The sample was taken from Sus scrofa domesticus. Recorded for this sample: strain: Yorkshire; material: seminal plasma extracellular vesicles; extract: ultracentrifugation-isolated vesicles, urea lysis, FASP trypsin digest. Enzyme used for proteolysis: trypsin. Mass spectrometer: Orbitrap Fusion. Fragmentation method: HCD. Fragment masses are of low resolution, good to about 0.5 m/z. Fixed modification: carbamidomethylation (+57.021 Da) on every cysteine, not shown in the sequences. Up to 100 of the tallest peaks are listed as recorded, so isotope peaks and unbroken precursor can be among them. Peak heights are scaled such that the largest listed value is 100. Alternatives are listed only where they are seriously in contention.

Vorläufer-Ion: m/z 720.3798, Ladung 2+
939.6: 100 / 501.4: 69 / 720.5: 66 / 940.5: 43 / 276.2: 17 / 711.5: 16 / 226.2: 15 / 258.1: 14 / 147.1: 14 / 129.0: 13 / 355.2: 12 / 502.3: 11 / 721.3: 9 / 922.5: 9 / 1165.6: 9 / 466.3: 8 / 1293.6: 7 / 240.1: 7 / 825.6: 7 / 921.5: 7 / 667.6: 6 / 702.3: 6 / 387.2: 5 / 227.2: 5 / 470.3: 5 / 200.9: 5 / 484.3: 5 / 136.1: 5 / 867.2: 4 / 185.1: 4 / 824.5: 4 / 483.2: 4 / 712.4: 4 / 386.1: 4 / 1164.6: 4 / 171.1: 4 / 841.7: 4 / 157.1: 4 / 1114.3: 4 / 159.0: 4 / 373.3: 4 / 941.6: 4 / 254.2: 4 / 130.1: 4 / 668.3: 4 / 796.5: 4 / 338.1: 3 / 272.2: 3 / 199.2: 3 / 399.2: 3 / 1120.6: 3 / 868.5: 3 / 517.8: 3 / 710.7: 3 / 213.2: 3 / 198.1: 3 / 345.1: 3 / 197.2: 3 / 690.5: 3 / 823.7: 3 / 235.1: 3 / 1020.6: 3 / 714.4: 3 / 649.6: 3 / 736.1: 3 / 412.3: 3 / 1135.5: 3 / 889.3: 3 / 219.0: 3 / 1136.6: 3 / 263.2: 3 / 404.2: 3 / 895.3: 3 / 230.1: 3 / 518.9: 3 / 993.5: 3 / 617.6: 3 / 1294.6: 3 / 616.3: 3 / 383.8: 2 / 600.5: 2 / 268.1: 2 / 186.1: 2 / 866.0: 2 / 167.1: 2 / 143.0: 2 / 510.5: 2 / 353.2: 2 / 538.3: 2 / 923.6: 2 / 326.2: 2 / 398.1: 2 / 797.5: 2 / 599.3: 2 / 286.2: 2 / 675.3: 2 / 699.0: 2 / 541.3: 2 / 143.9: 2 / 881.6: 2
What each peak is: 129.0 [a1 or y1-H2O], 147.1 [y1], 226.2 [a2], 254.2 [b2], 258.1 [y2-H2O], 276.2 [y2], 387.2 [y3-NH3], 404.2 [y3], 412.3 [b4], 483.2 [y4-H2O], 484.3 [y4-NH3], 501.4 [y4], 502.3 [y4+i], 541.3 [b5], 599.3 [y5-NH3], 616.3 [y5], 796.5 [a8], 881.6 [y8-H2O], 921.5 [b9-H2O], 922.5 [b9-NH3], 923.6 [b9-NH3+i], 939.6 [b9], 940.5 [b9+i], 1164.6 [b11], 1293.6 [b12], 1294.6 [b12+i]
Leading candidate: RPGTEGLLDPQEK
Confidence: confident, 98%
Modifications: none
Elemental formula: C61H102N18O22
Theoretical neutral mass: 1438.7416 Da
Error: +2.4 ppm
Cleavages seen: 8 of 12
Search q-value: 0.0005
Precursor neutral mass: 1438.745 Da